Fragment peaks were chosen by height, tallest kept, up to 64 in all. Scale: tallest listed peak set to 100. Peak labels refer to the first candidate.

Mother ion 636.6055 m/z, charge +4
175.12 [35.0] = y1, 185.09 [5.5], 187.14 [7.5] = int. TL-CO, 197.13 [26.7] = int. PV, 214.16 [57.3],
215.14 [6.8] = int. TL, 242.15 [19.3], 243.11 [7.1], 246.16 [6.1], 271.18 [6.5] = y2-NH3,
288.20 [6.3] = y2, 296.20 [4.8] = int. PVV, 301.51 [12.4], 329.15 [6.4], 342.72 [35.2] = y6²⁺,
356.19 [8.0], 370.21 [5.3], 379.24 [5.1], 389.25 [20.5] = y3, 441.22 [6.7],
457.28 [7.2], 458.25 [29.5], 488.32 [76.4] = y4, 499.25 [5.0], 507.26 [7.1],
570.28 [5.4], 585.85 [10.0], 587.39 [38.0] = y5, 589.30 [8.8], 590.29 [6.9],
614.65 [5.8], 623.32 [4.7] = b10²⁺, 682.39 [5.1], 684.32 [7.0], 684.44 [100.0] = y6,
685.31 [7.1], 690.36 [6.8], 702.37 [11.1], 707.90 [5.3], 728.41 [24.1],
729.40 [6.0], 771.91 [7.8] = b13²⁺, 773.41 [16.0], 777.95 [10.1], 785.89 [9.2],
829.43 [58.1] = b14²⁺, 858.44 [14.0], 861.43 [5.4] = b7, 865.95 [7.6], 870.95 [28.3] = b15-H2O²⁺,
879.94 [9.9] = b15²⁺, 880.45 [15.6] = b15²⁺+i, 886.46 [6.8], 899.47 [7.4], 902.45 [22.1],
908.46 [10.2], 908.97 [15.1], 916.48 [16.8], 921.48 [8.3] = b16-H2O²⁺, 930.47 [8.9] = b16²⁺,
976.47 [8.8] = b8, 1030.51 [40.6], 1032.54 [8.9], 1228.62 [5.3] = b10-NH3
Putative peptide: GIIEEYRDRLPVTDTTPVVTLR 0.99
Elemental formula: C112H187N31O36
Theoretical neutral mass: 2542.3755 Da
Error: +6.8 ppm
Bonds covered: 12 of 21
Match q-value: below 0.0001
Source protein: Threonine synthase (thrC, A0ABY6IEM2)
Species: Streptomyces peucetius
Neutral mass: 2542.393 Da
Residues the ladder does not order: G1-R7, R9-L10, P11-T13

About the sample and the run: The sample was prepared from Streptomyces peucetius subsp. caesius. Proteins were digested with trypsin. Acquisition: HCD on Q Exactive HF.